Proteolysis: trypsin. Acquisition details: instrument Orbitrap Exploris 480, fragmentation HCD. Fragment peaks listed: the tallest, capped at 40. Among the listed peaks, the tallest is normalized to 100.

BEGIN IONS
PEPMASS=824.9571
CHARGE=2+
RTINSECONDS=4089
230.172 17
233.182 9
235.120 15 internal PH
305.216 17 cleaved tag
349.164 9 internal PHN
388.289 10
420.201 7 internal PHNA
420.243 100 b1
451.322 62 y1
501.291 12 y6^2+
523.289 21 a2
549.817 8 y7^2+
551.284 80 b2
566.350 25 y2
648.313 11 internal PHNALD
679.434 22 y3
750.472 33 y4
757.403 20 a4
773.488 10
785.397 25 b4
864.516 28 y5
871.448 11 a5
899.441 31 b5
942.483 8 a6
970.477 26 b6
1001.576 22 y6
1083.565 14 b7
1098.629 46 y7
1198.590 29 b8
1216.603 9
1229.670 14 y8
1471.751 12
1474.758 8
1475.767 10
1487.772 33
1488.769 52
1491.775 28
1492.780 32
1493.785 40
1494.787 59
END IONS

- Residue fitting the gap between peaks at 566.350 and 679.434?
  Measured gap 113.084 versus residue mass 113.084: a match to leucine or isoleucine (L/I).

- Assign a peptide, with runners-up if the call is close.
  (tmtpro)-DMPHNALDK(tmtpro) - 99%

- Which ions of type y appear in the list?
  y1, y2, y3, y4, y5, y6, y7 and y8.

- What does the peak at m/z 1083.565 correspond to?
  The identity of the m/z 1083.565 peak is b7: the first 7 residues (DMPHNAL), charge 1+.

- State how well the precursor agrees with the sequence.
  +5.9 ppm, based on a calculated m/z of 824.9523.